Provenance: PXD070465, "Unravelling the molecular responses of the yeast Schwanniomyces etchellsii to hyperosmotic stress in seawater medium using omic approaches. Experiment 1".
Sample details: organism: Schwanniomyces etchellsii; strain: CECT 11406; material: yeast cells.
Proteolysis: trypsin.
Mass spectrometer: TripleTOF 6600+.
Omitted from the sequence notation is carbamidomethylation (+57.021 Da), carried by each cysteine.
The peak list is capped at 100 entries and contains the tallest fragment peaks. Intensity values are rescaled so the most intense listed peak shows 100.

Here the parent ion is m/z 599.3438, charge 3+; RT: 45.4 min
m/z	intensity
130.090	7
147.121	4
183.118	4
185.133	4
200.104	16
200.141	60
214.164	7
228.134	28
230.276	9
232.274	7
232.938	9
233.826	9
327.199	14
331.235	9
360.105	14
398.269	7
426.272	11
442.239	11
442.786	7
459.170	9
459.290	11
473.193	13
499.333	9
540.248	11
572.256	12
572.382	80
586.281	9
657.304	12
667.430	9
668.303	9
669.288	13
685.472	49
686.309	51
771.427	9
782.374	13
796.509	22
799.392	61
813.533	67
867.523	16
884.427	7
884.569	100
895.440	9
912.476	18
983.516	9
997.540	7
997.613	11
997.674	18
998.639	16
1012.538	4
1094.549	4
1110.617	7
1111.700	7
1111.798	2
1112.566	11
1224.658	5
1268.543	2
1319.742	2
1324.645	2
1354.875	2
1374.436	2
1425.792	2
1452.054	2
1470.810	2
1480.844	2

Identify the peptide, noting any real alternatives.
NLVDDEILAQLIQLAK [0.99]

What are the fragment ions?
{"y_3": 331.24, "y_4": 459.29, "y_5": 572.38, "y_6": 685.47, "y_7": 813.53, "y_8": 884.57, "y_8^2+": 442.79, "y_9^2+": 499.33, "b_2": 228.13, "b_3": 327.20, "b_4": 442.24, "b_6": 686.31, "b_7": 799.39, "b_8": 912.48, "b_9": 983.52, "b_11": 1224.66, "y_1-NH3": 130.09, "y_7-NH3": 796.51, "y_8-NH3": 867.52, "b_6-H2O": 668.30, "b_6-NH3": 669.29, "b_7-NH3": 782.37, "b_8-NH3": 895.44, "b_10-NH3": 1094.55, "b_12-H2O": 1319.74, "a_2": 200.14, "int(AQ)": 200.10, "int(DDE)": 360.11, "int(ILAQ)": 426.27, "int(DDEI)": 473.19}

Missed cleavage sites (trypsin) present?
No.

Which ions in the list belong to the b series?
b2, b3, b4, b6, b7, b8, b9 and b11.

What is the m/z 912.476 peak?
The peak at m/z 912.476 is assigned to b_8, which represents the first 8 residues (NLVDDEIL), charge 1+.